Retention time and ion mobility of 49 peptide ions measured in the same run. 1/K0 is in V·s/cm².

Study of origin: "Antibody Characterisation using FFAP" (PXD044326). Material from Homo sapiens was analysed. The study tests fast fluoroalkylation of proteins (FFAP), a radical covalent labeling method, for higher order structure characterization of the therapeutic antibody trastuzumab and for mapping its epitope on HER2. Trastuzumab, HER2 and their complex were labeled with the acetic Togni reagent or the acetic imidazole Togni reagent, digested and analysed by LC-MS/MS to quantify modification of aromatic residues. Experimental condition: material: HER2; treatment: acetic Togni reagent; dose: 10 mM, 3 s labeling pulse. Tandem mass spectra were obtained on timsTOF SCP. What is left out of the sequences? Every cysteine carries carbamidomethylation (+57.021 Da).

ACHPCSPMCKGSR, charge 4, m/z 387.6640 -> 1/K0 0.756, RT 14.2 min
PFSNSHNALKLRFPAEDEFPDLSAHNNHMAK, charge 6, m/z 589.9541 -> 1/K0 0.887, RT 26.0 min
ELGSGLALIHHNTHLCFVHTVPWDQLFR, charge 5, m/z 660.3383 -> 1/K0 0.911, RT 32.8 min
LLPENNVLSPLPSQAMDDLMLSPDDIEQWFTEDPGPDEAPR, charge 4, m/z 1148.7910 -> 1/K0 1.006, RT 41.1 min
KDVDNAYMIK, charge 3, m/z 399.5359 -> 1/K0 0.727, RT 17.6 min
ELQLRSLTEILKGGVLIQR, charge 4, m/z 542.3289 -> 1/K0 0.872, RT 33.9 min
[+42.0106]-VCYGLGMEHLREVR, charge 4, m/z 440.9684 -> 1/K0 0.775, RT 22.0 min
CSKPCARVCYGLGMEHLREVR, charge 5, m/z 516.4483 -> 1/K0 0.841, RT 19.9 min
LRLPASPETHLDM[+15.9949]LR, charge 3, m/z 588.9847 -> 1/K0 0.861, RT 23.3 min
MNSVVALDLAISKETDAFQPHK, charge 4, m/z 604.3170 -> 1/K0 0.891, RT 32.4 min
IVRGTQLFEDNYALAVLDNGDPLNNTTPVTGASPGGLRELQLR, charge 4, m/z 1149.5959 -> 1/K0 0.986, RT 35.6 min
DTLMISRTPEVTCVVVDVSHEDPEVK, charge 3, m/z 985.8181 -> 1/K0 1.172, RT 29.8 min
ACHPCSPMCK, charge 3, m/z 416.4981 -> 1/K0 0.738, RT 14.8 min
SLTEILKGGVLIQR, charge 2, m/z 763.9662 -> 1/K0 1.063, RT 29.0 min
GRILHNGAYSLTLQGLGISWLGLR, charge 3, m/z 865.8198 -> 1/K0 0.988, RT 35.7 min
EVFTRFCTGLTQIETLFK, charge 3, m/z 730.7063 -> 1/K0 0.897, RT 36.2 min
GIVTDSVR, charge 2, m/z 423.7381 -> 1/K0 0.793, RT 17.0 min
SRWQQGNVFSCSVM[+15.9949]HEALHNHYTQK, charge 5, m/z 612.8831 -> 1/K0 0.849, RT 20.2 min
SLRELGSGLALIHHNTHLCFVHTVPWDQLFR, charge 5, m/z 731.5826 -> 1/K0 0.961, RT 32.7 min
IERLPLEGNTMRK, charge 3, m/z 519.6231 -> 1/K0 0.837, RT 18.7 min
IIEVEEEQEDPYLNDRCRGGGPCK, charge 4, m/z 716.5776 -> 1/K0 0.892, RT 21.0 min
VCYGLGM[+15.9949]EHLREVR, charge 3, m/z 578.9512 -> 1/K0 0.841, RT 18.7 min
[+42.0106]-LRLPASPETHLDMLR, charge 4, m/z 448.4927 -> 1/K0 0.818, RT 25.5 min
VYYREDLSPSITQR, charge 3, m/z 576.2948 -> 1/K0 0.827, RT 20.5 min
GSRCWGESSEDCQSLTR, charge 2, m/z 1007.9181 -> 1/K0 1.117, RT 17.4 min
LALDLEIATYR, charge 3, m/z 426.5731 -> 1/K0 0.787, RT 30.7 min
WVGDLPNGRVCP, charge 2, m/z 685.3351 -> 1/K0 0.941, RT 24.4 min
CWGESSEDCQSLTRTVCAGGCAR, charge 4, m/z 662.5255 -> 1/K0 0.893, RT 21.3 min
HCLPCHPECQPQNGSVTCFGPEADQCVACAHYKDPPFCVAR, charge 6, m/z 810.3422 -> 1/K0 0.987, RT 25.0 min
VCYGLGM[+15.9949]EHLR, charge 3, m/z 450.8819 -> 1/K0 0.800, RT 19.0 min
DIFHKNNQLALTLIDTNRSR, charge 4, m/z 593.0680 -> 1/K0 0.892, RT 27.5 min
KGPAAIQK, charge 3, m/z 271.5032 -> 1/K0 0.661, RT 13.0 min
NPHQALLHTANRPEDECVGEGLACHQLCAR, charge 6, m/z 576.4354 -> 1/K0 0.908, RT 19.9 min
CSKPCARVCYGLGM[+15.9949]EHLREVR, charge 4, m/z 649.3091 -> 1/K0 0.922, RT 17.7 min
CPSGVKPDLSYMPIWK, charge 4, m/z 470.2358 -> 1/K0 0.796, RT 29.3 min
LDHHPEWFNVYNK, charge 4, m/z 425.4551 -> 1/K0 0.748, RT 23.4 min
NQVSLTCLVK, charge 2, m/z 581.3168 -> 1/K0 0.923, RT 24.3 min
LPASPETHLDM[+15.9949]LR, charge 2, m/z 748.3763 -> 1/K0 1.055, RT 21.1 min
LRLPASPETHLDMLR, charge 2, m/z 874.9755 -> 1/K0 1.113, RT 25.5 min
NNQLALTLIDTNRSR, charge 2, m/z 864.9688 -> 1/K0 1.136, RT 25.9 min
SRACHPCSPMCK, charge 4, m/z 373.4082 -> 1/K0 0.716, RT 14.2 min
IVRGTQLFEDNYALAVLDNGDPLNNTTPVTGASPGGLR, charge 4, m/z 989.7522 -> 1/K0 0.964, RT 34.9 min
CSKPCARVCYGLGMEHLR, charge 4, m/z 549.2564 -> 1/K0 0.868, RT 19.5 min
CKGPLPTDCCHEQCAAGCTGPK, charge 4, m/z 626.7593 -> 1/K0 0.834, RT 16.9 min
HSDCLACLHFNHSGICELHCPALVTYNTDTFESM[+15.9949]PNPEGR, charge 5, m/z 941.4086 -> 1/K0 0.973, RT 28.9 min
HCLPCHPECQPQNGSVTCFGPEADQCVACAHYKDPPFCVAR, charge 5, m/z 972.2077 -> 1/K0 1.062, RT 24.9 min
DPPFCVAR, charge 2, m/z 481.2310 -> 1/K0 0.813, RT 20.3 min
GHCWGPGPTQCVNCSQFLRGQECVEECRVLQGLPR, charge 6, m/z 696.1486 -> 1/K0 0.902, RT 29.1 min
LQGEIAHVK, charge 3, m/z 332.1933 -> 1/K0 0.701, RT 16.0 min